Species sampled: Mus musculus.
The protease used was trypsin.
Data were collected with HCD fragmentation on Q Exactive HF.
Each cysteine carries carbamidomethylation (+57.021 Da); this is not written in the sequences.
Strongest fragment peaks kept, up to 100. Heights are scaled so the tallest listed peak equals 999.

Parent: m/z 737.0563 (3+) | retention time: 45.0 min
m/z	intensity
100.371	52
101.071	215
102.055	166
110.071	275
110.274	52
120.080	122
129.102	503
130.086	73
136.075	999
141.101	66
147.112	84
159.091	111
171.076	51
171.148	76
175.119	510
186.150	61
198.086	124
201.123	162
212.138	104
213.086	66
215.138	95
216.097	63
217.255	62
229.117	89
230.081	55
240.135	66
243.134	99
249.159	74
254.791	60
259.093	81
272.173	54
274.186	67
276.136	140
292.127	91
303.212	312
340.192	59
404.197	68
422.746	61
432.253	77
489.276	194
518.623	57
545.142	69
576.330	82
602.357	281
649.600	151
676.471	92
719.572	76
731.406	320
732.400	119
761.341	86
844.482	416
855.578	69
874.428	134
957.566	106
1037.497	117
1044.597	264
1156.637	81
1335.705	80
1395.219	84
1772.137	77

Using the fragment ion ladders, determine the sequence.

Precursor record: m/z 737.0563 | charge 3+ | neutral mass 2208.147 Da.

The y ions, taken from the C-terminus, build up from water plus a proton (19.018):
y1 175.119: +156.101 = R
y2 303.212: +128.093 = K
y3 432.253: +129.041 = E
y4 489.276: +57.023 = G
y5 602.357: +113.081 = L/I
y6 731.406: +129.049 = E
y7 844.482: +113.076 = L/I
y8 957.566: +113.084 = L/I
y9 1044.597: +87.031 = S
y11 1335.705: +291.108 = a gap consistent with Q + Y
Gap from the last y ion to MH+: 873.45 = a stretch that the mass alone does not identify

From the N-terminus, the b series, with one proton (1.007) as its origin:
b2 276.136: +275.129 = a gap consistent with F + Q, or K + M(+15.99)
b3 404.197: +128.061 = Q
b? 761.341: +357.144 = a stretch that the mass alone does not identify
b? 874.428: +113.087 = L/I
b? 1037.497: +163.069 = Y

b 1037.497 plus y 1044.597 differs from the neutral mass plus two protons by 128.07 = Q

Partial sequence: {275.129}Q{357.144}LYQSLLELGEKR. Each L may be isoleucine.

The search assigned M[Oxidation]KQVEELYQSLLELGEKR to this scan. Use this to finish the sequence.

275.129 Da is M[Oxidation]K, whose residues add up to 275.130.
357.144 Da is VEE, whose residues add up to 357.154.
Whole peptide: calculated 2208.146 Da, measured 2208.147.

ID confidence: firm
Ion assignments:
imm(Y): 136.08
y_1: 175.12
y_7: 844.48
y_6: 731.41
y_2: 303.21
y_5: 602.36
y_9: 1044.60
imm(Q): 101.07
y_4: 489.28
imm(E): 102.06
int(SL): 201.12
b_2: 276.14
b_7: 874.43
int(QS-H2O): 198.09
b_8: 1037.50
y_8: 957.57
b_2-CH4SO: 212.14
int(EL): 243.13
int(EL-CO): 215.14
int(YQ): 292.13
int(VE): 229.12
b_6: 761.34
int(EE): 259.09
y_11: 1335.71
y_3: 432.25
b_3: 404.20
int(QS): 216.10
y_7^2: 422.75